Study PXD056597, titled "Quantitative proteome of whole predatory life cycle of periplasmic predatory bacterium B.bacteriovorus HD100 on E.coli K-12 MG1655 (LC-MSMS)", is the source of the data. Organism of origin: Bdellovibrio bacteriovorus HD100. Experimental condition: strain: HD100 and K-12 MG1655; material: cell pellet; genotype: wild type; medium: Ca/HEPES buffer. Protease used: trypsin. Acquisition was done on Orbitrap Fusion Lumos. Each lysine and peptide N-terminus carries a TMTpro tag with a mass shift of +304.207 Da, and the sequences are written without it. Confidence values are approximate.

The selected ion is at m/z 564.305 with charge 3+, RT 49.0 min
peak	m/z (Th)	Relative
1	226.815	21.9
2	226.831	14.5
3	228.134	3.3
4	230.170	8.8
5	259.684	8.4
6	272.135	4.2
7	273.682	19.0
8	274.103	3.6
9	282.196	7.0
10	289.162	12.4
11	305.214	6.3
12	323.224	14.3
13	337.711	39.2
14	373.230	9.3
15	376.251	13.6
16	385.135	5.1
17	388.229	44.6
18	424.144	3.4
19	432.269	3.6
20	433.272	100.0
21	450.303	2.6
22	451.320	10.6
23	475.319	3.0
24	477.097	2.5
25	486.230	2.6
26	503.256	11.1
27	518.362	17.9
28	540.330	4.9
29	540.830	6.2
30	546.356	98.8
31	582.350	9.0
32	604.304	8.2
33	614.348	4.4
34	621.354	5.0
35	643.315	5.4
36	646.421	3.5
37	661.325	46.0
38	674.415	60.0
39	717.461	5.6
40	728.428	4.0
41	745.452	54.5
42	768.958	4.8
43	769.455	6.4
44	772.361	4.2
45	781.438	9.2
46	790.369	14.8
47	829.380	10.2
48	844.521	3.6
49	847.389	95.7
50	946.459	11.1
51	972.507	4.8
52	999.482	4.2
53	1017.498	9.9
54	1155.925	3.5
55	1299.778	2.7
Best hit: AGIQAVGEGTDVGGR
Confidence: 99%
Monoisotopic mass: 1689.8971 Da | Intensity explained: 74% | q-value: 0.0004 | Organism: Bdellovibrio bacteriovorus | Precursor neutral mass: 1689.893 Da | Order not fixed by the main ion series: G13-R15
Peaks accounted for:
228.134 int(AVG)
272.135 y3-NH3
274.103 int(GTD)
289.162 y3
305.214 cleaved tag
376.251 b1
388.229 y4
433.272 b2
486.230 y5-NH3
503.256 y5
518.362 a3
546.356 b3
604.304 y6
643.315 y7-H2O
646.421 a4
661.325 y7
674.415 b4
717.461 a5
728.428 b5-NH3
745.452 b5
772.361 y8-H2O
790.369 y8
829.380 y9-H2O
844.521 b6
847.389 y9
946.459 y10
999.482 y11-H2O
1017.498 y11